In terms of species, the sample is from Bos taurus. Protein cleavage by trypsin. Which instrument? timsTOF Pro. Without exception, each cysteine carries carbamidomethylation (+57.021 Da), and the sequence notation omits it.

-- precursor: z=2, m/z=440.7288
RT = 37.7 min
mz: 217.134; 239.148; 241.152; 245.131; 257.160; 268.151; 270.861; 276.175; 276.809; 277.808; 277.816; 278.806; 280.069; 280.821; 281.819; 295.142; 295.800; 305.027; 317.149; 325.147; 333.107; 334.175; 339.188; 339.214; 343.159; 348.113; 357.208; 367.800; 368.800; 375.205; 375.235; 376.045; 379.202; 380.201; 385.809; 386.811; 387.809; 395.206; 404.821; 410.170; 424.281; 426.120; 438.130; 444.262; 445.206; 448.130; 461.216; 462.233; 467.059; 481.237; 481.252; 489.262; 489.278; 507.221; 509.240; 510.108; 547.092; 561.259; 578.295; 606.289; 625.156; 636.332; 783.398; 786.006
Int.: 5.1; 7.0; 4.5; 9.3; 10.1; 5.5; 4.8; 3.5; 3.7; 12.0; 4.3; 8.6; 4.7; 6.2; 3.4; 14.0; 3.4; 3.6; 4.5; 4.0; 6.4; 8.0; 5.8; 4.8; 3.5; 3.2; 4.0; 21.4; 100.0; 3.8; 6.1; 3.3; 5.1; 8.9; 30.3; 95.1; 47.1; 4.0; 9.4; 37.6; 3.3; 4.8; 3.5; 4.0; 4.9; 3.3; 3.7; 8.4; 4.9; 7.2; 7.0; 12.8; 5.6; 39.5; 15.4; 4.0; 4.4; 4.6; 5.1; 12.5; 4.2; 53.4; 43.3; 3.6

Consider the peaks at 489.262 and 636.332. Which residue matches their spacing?
The difference is 147.070, which corresponds to phenylalanine (F), residue mass 147.068.

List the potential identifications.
{"PFFDVQK": "98%"}

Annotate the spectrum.
636.332 -> y5, 783.398 -> y6, 507.221 -> b4, 410.170 -> int(FFD), 509.240 -> int(FFDV), 489.262 -> y4, 606.289 -> b5, 257.160 -> y2-H2O, 245.131 -> b2, 217.134 -> a2, 578.295 -> a5, 357.208 -> y3-NH3, 343.159 -> int(DVQ)